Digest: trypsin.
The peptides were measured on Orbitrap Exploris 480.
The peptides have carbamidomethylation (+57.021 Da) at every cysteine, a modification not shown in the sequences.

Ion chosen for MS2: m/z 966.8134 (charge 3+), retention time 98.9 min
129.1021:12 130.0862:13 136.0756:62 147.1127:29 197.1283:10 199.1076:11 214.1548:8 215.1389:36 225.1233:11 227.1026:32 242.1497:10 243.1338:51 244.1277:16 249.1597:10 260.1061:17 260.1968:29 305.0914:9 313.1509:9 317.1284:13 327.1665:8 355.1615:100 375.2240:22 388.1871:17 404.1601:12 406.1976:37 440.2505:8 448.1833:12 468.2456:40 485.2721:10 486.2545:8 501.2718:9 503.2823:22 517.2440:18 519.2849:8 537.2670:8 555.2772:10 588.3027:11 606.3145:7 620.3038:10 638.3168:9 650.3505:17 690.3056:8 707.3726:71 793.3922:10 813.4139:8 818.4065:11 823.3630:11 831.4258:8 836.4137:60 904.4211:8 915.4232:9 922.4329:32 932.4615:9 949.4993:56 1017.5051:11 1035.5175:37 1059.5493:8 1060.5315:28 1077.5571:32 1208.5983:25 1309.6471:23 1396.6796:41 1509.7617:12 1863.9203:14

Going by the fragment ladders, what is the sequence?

With m/z 966.8134 and charge 3+, the precursor has a neutral mass of 2897.418 Da.

y ions read from the C-terminal end; the starting point is water plus a proton (19.018):
y1 147.1127: +128.0949 = K
y2 260.1968: +113.0841 = L/I
y3 375.2240: +115.0272 = D
y4 503.2823: +128.0583 = Q
y5 650.3505: +147.0682 = F
y6 707.3726: +57.0221 = G
y7 836.4137: +129.0411 = E
y8 949.4993: +113.0856 = L/I
y9 1077.5571: +128.0578 = Q
y10 1208.5983: +131.0412 = M
y11 1309.6471: +101.0488 = T
y12 1396.6796: +87.0325 = S
y13 1509.7617: +113.0821 = L/I
y ion 1863.9203: +354.1586 = residues not identified by this step
What remains between the final y ion and the whole peptide (MH+)? 1034.51 = residues not identified by this step

Take a proton (1.007) as the start and read the b series from the N-terminus:
b2 243.1338: +242.1265 = a gap that may be E + L/I, or K + N (this step gives no order)
b3 406.1976: +163.0638 = Y
b4 519.2849: +113.0873 = L/I
b5 606.3145: +87.0296 = S
b7 823.3630: +217.0485 = a gap that may be C(+57.02) + G (this step gives no order)
b8 922.4329: +99.0699 = V
b9 1035.5175: +113.0846 = L/I

So far the sequence reads [242.1265 Da]YLS[217.0485 Da]VL[354.1586 Da]LSTMQLEGFQDLK, with masses in place of the unread parts. Mass does not tell L from I, so L stands for either.

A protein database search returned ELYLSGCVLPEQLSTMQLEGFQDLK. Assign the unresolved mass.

Gap 242.1265 -> EL (242.127)
Gap 217.0485 -> GC(cam) (217.052)
Gap 354.1586 -> PEQ (354.154)
Whole peptide: calculated 2897.419 Da, measured 2897.418.

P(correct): 99%
Ions assigned: 355.16 int(PEQ), 707.37 y6, 136.08 imm(Y), 836.41 y7, 949.50 y8, 243.13 b2, 1396.68 y12, 468.25 int(LPEQ), 1035.52 b9, 406.20 b3, 215.14 a2, 1077.56 y9, 227.10 int(PE), 922.43 b8, 260.20 y2, 147.11 y1, 1060.53 y9-NH3, 1208.60 y10, 1309.65 y11, 503.28 y4, 375.22 y3, 650.35 y5, 388.19 b3-H2O, 260.11 int(CV), 1863.92 y16, 317.13 int(GCV), 130.09 y1-NH3, 129.10 y1-H2O, 404.16 int(SGCV), 448.18 int(STMQ), 1509.76 y13, 1017.51 b9-H2O, 588.30 b5-H2O, 225.12 b2-H2O, 818.41 y7-H2O, 199.11 int(PE-CO), 823.36 b7, 242.15 int(QL), 555.28 int(PEQLS), 485.27 y4-H2O, 501.27 b4-H2O, 305.09 int(SGC), 932.46 y16 2+, 486.25 y4-NH3, 519.28 b4, 1059.55 y9-H2O, 214.15 int(QL-CO), 904.42 b8-H2O, 606.31 b5